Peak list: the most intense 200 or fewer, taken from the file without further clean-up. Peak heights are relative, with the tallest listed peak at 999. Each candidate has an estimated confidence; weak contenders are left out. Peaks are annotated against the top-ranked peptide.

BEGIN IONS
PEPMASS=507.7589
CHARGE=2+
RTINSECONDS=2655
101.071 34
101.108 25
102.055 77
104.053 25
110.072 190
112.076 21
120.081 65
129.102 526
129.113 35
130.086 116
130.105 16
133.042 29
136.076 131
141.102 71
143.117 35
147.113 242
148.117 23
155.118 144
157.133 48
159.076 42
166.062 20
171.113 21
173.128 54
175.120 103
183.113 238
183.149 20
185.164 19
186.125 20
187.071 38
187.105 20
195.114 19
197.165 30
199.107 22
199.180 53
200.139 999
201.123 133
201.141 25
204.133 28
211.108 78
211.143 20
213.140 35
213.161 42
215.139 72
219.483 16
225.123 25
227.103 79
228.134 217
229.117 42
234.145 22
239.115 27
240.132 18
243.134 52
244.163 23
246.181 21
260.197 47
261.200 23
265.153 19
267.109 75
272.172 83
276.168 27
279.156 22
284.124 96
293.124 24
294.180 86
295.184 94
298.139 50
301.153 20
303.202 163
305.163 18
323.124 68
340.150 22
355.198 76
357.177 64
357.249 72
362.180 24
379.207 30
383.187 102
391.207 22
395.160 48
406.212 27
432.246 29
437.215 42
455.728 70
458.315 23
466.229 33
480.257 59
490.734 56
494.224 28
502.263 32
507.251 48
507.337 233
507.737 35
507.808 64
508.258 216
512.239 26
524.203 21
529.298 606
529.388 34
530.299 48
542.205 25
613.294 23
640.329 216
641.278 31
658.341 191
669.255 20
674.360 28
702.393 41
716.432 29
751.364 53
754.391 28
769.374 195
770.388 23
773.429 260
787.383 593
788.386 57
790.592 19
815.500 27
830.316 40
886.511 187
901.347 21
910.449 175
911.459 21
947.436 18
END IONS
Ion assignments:
147.11 y1 +K
246.18 y2 +V
303.20 y3 +G
432.25 y4 +E
529.30 y5 +P
265.15 y5++
658.34 y6 +E
787.38 y7 +E
228.13 b2 +NL
357.18 b3 +E
129.10 y1-H2O
130.09 y1-NH3
640.33 y6-H2O
769.37 y7-H2O
211.11 b2-NH3
340.15 b3-NH3
200.14 a2
159.08 int. EG-CO
187.07 int. EG
199.11 int. EP-CO
215.14 int. LE-CO
225.12 int. LE-H2O
227.10 int. EP
243.13 int. LE
284.12 int. PEG
101.11 K immonium
102.06 E immonium
130.11 y1-H2O 13C
148.12 y1 13C
201.14 a2 13C
530.30 y5 13C
788.39 y7 13C
ID: NLEEPEGVK (confidence 0.99)
Mods: none; Elemental formula: C43H71N11O17; Calculated mass: 1013.5029 Da; Explained intensity: 50%; Backbone bonds with an ion: 7 of 8; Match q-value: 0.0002; From protein: Pendrin (Slc26a4, Q9R155); Location: 538-546; Order taken from the database: N1-L2

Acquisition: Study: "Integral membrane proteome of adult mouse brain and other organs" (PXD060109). Sample from Mus musculus. Recorded for this sample: genotype: wild type; material: kidney; extract: integral membrane fraction (carbonate-extracted); time: adult. Digestion of the proteins employed trypsin.